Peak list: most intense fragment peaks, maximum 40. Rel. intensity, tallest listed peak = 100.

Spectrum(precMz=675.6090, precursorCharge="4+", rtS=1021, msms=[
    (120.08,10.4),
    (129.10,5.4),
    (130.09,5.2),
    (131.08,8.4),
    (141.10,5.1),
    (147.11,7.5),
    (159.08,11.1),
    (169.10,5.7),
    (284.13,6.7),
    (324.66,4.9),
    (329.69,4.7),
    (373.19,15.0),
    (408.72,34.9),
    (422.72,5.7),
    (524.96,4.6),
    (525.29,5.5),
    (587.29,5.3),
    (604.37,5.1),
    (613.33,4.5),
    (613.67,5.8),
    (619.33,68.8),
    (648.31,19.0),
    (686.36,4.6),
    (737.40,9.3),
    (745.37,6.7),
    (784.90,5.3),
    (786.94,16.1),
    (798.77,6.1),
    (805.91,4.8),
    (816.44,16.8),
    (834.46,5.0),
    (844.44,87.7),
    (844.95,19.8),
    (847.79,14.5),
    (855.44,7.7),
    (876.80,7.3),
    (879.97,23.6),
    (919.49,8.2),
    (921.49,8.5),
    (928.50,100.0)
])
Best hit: ASFGREPVPADVGREPLSTEKETVK (99%)
Precursor error: +5.3 ppm
Explained intensity: 85%
Observed mass: 2698.407 Da
Order not shown by the fragments: G4-E6, A10-D11, G13-E15, P16-L17, T19-E20, K21-V24
What each peak is: y1 147.11 | y5 604.37 | y7 834.46 | y8 921.49 | y13^2 737.40 | y14^2 786.94 | y14^3 524.96 | y16^2 879.97 | y17^2 928.50 | y17^3 619.33 | y22^3 798.77 | y23^3 847.79 | y24^3 876.80 | b2 159.08 | b6 648.31 | b6^2 324.66 | b7 745.37 | b7^2 373.19 | b8 844.44 | b8^2 422.72 | b15^2 784.90 | y1-H2O 129.10 | y1-NH3 130.09 | y17-H2O^2 919.49 | a2 131.08 | a8 816.44 | internal PA-CO 141.10 | internal PA 169.10 | internal PAD 284.13 | imm(F) 120.08 | y14^3 13C 525.29

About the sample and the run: The sample comes from Acididesulfobacillus acetoxydans. The digesting enzyme was trypsin. Spectra were acquired by HCD fragmentation; the instrument was Orbitrap Exploris 480.